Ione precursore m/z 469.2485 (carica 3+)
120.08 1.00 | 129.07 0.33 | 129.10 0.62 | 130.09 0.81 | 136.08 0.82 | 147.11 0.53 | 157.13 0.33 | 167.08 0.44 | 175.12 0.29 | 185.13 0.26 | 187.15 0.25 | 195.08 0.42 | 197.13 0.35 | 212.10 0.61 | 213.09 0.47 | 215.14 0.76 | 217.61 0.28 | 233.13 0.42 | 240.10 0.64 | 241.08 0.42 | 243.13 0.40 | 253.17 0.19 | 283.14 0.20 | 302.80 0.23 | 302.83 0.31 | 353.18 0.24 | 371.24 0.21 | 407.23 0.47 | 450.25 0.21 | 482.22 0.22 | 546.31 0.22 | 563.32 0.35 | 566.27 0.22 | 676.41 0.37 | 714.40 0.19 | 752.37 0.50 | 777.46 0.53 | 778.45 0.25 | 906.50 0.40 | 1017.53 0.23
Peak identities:
136.08 imm Y
130.09 y1-NH3+
240.10 b2-H2O+
129.10 y1-H2O+
147.11 y1+
777.46 y6+
407.23 y3+
241.08 b2-NH3+
906.50 y7+
676.41 y5+
563.32 y4+
353.18 b3-H2O+
1017.53 y8-H2O+
482.22 b4-H2O+
371.24 internal TIR
Call: QELEETIRPYK
Estimated confidence: very high
Elemental formula: C62H100N16O21 | Theoretical neutral mass: 1404.7249 Da | Precursor error: -0.9 ppm | Matched intensity: 43% | Backbone bonds with an ion: 6 of 10 | Protein: Protein HflK (hflK, B4F268) | Protein's organism: Proteus mirabilis

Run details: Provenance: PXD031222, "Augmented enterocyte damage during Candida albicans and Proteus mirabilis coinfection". Species listed for the study: Candida albicans and Proteus mirabilis HI4320. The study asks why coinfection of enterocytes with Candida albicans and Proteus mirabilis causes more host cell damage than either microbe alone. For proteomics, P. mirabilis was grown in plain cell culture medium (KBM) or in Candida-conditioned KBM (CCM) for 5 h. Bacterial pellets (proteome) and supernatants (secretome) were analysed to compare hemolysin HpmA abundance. Conditions of this sample: strain: HI4320; medium: KBM cell culture medium; treatment: none (unconditioned medium); time: 5 h. Digest: trypsin. The instrument in this experiment was Q Exactive HF.